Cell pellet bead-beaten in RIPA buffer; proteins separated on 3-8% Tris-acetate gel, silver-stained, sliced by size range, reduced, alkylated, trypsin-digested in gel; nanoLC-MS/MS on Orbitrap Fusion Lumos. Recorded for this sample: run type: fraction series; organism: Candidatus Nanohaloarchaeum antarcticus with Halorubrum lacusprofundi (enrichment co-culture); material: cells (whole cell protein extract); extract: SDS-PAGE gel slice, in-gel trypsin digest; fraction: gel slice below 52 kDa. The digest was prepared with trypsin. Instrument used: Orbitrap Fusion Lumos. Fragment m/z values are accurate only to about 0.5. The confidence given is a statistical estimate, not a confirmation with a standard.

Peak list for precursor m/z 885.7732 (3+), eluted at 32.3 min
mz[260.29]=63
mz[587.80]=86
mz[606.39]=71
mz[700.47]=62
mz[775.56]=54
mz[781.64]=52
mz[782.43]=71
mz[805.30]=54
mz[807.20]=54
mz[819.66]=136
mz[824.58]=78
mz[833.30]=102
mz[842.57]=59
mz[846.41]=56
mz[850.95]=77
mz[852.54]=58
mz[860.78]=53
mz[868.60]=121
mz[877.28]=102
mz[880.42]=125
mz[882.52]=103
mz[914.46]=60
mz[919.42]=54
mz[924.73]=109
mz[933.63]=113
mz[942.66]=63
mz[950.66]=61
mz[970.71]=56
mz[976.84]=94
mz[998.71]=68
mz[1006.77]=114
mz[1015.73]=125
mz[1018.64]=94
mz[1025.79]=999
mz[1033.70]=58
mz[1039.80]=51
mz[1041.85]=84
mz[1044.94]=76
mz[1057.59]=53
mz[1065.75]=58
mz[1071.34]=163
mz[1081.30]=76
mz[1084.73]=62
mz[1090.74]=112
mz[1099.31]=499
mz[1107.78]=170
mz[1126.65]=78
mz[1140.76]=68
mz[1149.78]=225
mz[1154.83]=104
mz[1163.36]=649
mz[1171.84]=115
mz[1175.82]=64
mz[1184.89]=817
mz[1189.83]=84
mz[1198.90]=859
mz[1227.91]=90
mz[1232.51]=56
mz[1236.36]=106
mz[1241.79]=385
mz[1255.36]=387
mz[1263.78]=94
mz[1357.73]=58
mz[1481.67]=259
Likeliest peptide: ALEYAEEREQFDRPISDFQAIK [confident]
PTMs: none
Molecular formula: C118H179N31O39
Monoisotopic mass: 2654.2976 Da
Backbone bonds with an ion: 10 of 21
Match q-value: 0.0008
Precursor neutral mass: 2654.298 Da
Stretches of unproven order: A1-L2, Y4-D12, P14-I15, S16-D17
What each peak is:
m/z 260.29: y2
m/z 606.39: y5
m/z 1018.64: y9
m/z 587.80: y10^2
m/z 1171.84: y19^2
m/z 781.64: y19^3
m/z 1236.36: y20^2
m/z 824.58: y20^3
m/z 1481.67: b12
m/z 819.66: b13^2
m/z 924.73: b15^2
m/z 1025.79: b17^2
m/z 1099.31: b18^2
m/z 1163.36: b19^2
m/z 1198.90: b20^2
m/z 1255.36: b21^2
m/z 1189.83: b20-18^2